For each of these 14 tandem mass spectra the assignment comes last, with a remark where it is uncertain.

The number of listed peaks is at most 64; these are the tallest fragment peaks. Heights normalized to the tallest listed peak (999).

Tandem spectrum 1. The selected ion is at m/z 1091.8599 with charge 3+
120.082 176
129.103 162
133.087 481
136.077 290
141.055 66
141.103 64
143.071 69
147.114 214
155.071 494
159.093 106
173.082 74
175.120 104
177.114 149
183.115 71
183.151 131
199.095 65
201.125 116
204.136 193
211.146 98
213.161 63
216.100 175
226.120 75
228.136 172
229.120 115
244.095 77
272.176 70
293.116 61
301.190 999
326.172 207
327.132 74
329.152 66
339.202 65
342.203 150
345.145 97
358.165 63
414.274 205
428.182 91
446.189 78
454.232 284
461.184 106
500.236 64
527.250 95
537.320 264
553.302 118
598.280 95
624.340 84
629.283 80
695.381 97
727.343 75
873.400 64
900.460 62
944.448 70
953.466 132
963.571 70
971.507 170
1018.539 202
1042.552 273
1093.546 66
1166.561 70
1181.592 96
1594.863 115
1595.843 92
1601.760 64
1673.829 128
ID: TNETVAQEAYESEVQPLDQVAAEEVELPGK
Est. probability: 0.90
Could also be: -
Assignments: y1-H2O at 129.103, Imm-Y at 136.077, y1 at 147.114, y2 at 204.136, b2 at 216.100, y3 at 301.190, internal PLD at 326.172, b3-H2O at 327.132, internal VEL at 342.203, b3 at 345.145, internal EEV at 358.165, y4 at 414.274, b4-H2O at 428.182, b4 at 446.189, internal EVQP at 454.232, b5-H2O at 527.250, internal PLDQV at 553.302, b6-H2O at 598.280, internal PLDQVA at 624.340, b7-NH3 at 727.343, b8 at 873.400, b9 at 944.448, y9 at 971.507, y10 at 1042.552, y15 at 1594.863

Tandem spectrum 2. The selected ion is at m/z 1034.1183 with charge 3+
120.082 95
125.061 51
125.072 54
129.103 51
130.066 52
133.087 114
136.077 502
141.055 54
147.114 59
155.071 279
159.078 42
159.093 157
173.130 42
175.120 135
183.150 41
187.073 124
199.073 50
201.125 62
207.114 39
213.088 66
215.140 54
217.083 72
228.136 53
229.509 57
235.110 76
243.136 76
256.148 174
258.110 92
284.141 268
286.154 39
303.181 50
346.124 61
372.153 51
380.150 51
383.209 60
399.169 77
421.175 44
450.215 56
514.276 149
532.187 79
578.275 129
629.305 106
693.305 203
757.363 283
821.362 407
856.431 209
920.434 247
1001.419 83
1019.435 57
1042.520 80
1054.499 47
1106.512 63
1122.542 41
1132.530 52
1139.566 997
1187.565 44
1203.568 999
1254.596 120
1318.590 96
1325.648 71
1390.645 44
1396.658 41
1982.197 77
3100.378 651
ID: DAANC[Carbamidomethyl]WTSLLESEYAADPWVQDQM[Oxidation]QR
Est. probability: 0.99
Could also be: -
Assignments: Imm-Y at 136.077, a2 at 159.078, Imm-W at 159.093, internal SL-CO at 173.130, y1 at 175.120, b2 at 187.073, internal ES-H2O at 199.073, internal SL at 201.125, internal YA-CO at 207.114, internal DP at 213.088, internal LE-CO at 215.140, internal ES at 217.083, internal VQ at 228.136, internal YA at 235.110, internal LE at 243.136, internal PW-CO at 256.148, b3 at 258.110, internal PW at 284.141, y2-NH3 at 286.154, y2 at 303.181, internal ESE at 346.124, b4 at 372.153, internal SEY at 380.150, internal PWV at 383.209, internal DPW at 399.169, internal YAAD at 421.175, y3 at 450.215, y4-CH4SO at 514.276, b5 at 532.187, y4 at 578.275, y5-CH4SO at 629.305, y5 at 693.305, y6-CH4SO at 757.363, y6 at 821.362, y7-CH4SO at 856.431, y7 at 920.434, b9-H2O at 1001.419, b9 at 1019.435, y8-CH4SO at 1042.520, y8 at 1106.512, b10 at 1132.530, y9-CH4SO at 1139.566, y9 at 1203.568, y10-CH4SO at 1254.596, y10 at 1318.590, p at 3100.378

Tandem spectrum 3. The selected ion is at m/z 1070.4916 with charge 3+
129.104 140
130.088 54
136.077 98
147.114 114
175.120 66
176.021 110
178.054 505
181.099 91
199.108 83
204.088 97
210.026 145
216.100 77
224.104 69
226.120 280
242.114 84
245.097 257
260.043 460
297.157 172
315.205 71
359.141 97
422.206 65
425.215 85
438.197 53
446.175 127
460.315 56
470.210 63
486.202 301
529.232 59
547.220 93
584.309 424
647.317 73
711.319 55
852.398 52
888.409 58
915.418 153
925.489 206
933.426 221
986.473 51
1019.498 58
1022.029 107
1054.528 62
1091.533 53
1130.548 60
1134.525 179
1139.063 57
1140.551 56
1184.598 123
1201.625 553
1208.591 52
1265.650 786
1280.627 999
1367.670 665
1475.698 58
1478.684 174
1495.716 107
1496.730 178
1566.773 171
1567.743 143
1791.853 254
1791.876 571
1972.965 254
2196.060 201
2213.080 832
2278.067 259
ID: TPM[Oxidation]NSSWLPGSPM[Oxidation]PQAQSPEEGQRPPAGDK
Est. probability: 0.90
Could also be: -
Assignments: y1-H2O at 129.104, y1-NH3 at 130.088, y1 at 147.114, b2-H2O at 181.099, b2 at 199.108, internal PGS-H2O at 224.104, internal PAG at 226.120, internal PGS at 242.114, internal PQA at 297.157, internal PM[Oxidation]N at 359.141, internal PQAQ at 425.215, internal PPAGD at 438.197, internal PM[Oxidation]NS at 446.175, internal PM[Oxidation]PQ at 470.210, internal PGSPM[Oxidation] at 486.202, b5 at 547.220, y6 at 584.309, b8-H2O at 915.418, y9 at 925.489, b8 at 933.426, y10 at 1054.528, y12 at 1280.627, y13 at 1367.670, y14-NH3 at 1478.684, y14 at 1495.716, y14 isotope at 1496.730, y15 at 1566.773, y17 at 1791.853, y22-CH4SO at 2213.080

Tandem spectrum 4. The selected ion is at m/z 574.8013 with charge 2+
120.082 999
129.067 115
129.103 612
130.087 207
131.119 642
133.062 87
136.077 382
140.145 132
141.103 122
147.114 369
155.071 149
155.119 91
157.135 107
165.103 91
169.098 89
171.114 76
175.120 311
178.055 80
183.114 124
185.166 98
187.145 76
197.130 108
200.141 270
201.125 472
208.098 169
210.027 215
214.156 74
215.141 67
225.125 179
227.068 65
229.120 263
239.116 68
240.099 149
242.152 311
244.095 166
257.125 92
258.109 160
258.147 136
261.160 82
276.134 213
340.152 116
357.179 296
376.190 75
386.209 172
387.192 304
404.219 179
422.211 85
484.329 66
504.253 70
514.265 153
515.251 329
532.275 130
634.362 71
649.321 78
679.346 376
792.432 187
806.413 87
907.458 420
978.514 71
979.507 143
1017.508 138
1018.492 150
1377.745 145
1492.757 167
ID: LQDLFQQEK
Est. probability: 0.99
Could also be: -
Assignments: Imm-F at 120.082, y1-H2O at 129.103, y1-NH3 at 130.087, y1 at 147.114, internal DL-CO at 201.125, a2 at 214.156, b2-NH3 at 225.125, internal DL at 229.120, internal QE-H2O at 240.099, b2 at 242.152, internal QD at 244.095, internal QQ at 257.125, internal QE at 258.109, y2-H2O at 258.147, internal LF at 261.160, internal FQ at 276.134, b3-NH3 at 340.152, b3 at 357.179, internal DLF at 376.190, y3-H2O at 386.209, y3-NH3 at 387.192, y3 at 404.219, internal QDLF at 504.253, y4-H2O at 514.265, y4-NH3 at 515.251, y4 at 532.275, y5 at 679.346, y6 at 792.432, y7 at 907.458, y8-H2O at 1017.508, y8-NH3 at 1018.492

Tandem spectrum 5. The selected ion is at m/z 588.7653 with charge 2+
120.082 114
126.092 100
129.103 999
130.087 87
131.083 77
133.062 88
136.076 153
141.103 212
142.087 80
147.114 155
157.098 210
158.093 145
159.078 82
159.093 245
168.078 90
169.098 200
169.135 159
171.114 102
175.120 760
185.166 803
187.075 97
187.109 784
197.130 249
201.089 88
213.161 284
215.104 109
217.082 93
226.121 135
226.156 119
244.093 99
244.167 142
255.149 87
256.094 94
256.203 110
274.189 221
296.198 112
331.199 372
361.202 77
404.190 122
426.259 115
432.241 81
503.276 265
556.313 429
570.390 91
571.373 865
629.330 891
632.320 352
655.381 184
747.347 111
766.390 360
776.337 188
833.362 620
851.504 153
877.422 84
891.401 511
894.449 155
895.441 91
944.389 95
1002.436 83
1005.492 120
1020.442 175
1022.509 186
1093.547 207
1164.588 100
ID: GVEGSDEAAWR
Est. probability: 0.99
Could also be: -
Assignments: a2 at 129.103, b2 at 157.098, y1-NH3 at 158.093, Imm-W at 159.093, y1 at 175.120, y2 at 361.202, y3 at 432.241, y4 at 503.276, y5 at 632.320, y6 at 747.347, y8 at 891.401, y9 at 1020.442

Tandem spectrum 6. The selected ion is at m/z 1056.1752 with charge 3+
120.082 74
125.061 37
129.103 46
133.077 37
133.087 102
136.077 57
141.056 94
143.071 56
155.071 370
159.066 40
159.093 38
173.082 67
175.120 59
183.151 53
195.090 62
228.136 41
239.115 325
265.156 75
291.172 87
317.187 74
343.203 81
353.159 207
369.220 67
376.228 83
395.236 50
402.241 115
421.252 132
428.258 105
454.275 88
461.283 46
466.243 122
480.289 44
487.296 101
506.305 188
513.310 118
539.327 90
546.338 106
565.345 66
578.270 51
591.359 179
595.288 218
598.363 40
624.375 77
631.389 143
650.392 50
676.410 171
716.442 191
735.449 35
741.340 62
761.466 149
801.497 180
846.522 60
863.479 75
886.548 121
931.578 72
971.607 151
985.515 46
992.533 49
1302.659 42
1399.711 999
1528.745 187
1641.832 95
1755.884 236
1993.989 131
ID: RQPM[Oxidation]PDPGLM[Oxidation]PLPDTAADLDWSNLVDAAK
Est. probability: 0.60
Could also be: -
Assignments: y1-H2O at 129.103, Imm-W at 159.093, b10^2 at 578.270, y6-H2O at 598.363, b6 at 741.340, y9-H2O at 985.515, y13-H2O at 1399.711, y19-H2O at 1993.989

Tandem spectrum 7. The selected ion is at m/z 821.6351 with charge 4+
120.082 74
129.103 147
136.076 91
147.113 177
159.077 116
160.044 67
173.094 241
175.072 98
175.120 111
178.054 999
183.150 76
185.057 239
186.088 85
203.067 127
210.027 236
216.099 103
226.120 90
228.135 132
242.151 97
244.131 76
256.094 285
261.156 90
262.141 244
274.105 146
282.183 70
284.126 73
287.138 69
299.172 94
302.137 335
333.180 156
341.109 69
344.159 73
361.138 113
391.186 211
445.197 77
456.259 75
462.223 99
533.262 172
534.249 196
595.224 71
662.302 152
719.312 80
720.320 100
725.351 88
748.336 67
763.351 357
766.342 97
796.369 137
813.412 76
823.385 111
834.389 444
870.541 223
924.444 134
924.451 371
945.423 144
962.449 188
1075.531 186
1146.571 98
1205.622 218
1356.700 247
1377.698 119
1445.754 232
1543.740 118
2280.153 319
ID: DSASQGTGQGDPGPAAGHHAQPLALQATEAEADK
Est. probability: 0.90
Could also be: -
Assignments: y1-H2O at 129.103, y1 at 147.113, a2 at 175.072, b2-H2O at 185.057, b2 at 203.067, internal GTG at 216.099, internal GPA at 226.120, y2-H2O at 244.131, b3-H2O at 256.094, y2 at 262.141, b3 at 274.105, internal PLA at 282.183, internal ATE-H2O at 284.126, internal ASQ at 287.138, internal ATE at 302.137, y3 at 333.180, internal ASQG at 344.159, b4 at 361.138, y4-NH3 at 445.197, y4 at 462.223, y5 at 533.262, y6 at 662.302, y7 at 763.351, y8 at 834.389, y9-NH3 at 945.423, y9 at 962.449, y10 at 1075.531, y11 at 1146.571, y13 at 1356.700, y23 at 2280.153

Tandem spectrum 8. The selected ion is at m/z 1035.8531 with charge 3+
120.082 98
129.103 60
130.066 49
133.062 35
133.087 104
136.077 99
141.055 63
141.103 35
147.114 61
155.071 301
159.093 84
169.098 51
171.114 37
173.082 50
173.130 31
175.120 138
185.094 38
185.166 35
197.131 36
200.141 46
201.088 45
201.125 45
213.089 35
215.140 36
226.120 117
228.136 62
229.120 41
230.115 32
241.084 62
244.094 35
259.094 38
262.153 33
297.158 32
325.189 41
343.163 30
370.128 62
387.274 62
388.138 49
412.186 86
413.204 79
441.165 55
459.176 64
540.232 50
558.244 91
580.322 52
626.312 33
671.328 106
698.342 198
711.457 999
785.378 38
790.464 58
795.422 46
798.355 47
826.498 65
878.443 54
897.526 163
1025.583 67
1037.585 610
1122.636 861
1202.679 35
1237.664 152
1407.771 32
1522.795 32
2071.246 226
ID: EEEAVLVGGEWSPSLDGLDPQADPQVLVR
Est. probability: 0.99
Could also be: -
Assignments: Imm-W at 159.093, internal AV at 171.114, internal SL-CO at 173.130, y1 at 175.120, internal SP at 185.094, internal QV-CO at 200.141, internal EA at 201.088, internal SL at 201.125, internal DP at 213.089, internal PQ at 226.120, internal QV at 228.136, internal LD at 229.120, b2-H2O at 241.084, internal GGE at 244.094, b2 at 259.094, internal PQA at 297.158, internal PQV at 325.189, internal VGGE at 343.163, b3-H2O at 370.128, y3 at 387.274, b3 at 388.138, internal DPQA at 412.186, internal PSLD at 413.204, b4-H2O at 441.165, b4 at 459.176, b5-H2O at 540.232, b5 at 558.244, b6 at 671.328, y6 at 711.457, y8 at 897.526, y9 at 1025.583, y10 at 1122.636, y11 at 1237.664, y13 at 1407.771, y14 at 1522.795

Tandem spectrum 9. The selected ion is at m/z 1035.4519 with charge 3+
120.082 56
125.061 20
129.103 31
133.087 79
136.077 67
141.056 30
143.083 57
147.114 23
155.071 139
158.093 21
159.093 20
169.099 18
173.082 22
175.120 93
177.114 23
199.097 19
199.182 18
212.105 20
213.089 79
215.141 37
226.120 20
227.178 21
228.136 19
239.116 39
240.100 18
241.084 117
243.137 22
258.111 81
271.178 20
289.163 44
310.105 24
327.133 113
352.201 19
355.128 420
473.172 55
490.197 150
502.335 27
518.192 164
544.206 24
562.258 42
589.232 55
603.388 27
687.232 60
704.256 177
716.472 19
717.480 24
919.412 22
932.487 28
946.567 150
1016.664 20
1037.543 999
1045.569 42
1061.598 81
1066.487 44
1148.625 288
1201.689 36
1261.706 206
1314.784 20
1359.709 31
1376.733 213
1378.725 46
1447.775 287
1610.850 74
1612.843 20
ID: LEEEPSASSPQYAC[Carbamidomethyl]DFNLFLEDSADNR
Est. probability: 0.60
Could also be: -
Assignments: Imm-F at 120.082, Imm-Y at 136.077, y1-NH3 at 158.093, y1 at 175.120, a2 at 215.141, b2 at 243.137, y2 at 289.163, y5 at 562.258, y8 at 919.412, y9 at 1066.487

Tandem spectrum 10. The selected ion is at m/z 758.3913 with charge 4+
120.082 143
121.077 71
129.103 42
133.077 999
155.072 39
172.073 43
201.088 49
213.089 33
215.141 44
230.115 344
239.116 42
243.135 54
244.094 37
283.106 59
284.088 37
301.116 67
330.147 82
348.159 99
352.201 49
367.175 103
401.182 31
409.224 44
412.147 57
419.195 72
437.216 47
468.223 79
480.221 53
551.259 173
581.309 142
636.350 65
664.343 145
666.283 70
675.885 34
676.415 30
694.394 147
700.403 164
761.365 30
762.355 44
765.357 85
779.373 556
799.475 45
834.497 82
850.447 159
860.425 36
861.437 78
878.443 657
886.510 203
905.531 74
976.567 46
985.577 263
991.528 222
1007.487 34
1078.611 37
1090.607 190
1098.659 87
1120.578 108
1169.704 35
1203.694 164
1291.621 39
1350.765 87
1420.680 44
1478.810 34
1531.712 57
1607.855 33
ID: unidentified

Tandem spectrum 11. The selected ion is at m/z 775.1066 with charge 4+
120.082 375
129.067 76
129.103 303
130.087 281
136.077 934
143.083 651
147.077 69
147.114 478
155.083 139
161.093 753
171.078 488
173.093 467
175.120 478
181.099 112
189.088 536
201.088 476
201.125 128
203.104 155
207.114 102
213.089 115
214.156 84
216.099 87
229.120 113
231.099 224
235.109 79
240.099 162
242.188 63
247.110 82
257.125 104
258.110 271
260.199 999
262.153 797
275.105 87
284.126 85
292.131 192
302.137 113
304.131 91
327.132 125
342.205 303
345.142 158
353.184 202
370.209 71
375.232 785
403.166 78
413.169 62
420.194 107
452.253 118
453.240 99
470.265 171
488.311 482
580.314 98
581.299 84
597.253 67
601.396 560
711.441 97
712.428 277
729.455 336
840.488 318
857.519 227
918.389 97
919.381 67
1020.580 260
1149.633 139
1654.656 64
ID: unknown

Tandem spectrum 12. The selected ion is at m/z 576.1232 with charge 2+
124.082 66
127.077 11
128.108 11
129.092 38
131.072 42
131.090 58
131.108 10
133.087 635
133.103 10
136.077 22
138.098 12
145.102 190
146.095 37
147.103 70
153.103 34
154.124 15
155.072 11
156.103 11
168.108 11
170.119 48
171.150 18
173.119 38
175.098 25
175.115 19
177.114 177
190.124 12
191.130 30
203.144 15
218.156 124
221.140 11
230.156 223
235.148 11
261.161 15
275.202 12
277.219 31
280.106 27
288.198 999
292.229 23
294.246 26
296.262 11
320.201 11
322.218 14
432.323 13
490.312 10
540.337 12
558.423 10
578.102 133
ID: unidentified

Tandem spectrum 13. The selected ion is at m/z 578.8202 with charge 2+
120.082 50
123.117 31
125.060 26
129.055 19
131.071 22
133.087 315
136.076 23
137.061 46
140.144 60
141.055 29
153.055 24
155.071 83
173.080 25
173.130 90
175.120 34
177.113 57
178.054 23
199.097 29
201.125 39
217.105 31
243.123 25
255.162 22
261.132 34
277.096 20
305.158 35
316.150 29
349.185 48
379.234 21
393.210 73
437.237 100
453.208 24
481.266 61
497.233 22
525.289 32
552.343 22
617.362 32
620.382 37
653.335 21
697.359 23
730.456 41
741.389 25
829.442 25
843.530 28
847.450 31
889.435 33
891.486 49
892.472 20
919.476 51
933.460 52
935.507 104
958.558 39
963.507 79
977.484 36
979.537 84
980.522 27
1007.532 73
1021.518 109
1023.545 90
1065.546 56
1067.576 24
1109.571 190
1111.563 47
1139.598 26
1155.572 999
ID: unidentified

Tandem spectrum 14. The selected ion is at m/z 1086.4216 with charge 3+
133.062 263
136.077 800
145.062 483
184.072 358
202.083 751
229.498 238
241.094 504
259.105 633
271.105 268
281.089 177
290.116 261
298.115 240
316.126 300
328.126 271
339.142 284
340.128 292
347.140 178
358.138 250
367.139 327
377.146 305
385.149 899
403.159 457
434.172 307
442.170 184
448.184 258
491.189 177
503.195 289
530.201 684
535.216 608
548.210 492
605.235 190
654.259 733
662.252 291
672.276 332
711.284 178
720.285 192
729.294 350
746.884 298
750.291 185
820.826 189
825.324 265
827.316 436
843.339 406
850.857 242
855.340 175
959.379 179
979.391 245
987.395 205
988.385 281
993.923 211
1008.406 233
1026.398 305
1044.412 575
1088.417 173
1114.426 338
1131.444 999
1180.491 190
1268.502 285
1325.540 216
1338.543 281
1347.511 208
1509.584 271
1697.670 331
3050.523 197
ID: NSGASC[Carbamidomethyl]PPC[Carbamidomethyl]PKYASC[Carbamidomethyl]HNSTHC[Carbamidomethyl]TC[Carbamidomethyl]EDGFR
Est. probability: 0.40
Could also be: -
Assignments: Imm-Y at 136.077, b2-H2O at 184.072, b2 at 202.083, b3-H2O at 241.094, b3 at 259.105, y7-NH3^2 at 434.172, b18-H2O^2 at 979.391, b18^2 at 988.385

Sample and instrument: The sample was taken from Homo sapiens. Proximity-labelling proteomics to find proteins interacting with the Kv1.3 potassium channel in Jurkat T cells. TurboID was fused to the N or C terminus of Kv1.3, or to a C-terminal fusion lacking the PDZ-binding motif, and stably expressed. Biotinylated proteins (streptavidin pull-down) and whole-cell proteomes were compared with untransduced control cells (n=3 per group). Digest: trypsin. MS used: Q Exactive. The peak lists were processed by MaxQuant, which moves fragments of known charge to their 1+ m/z.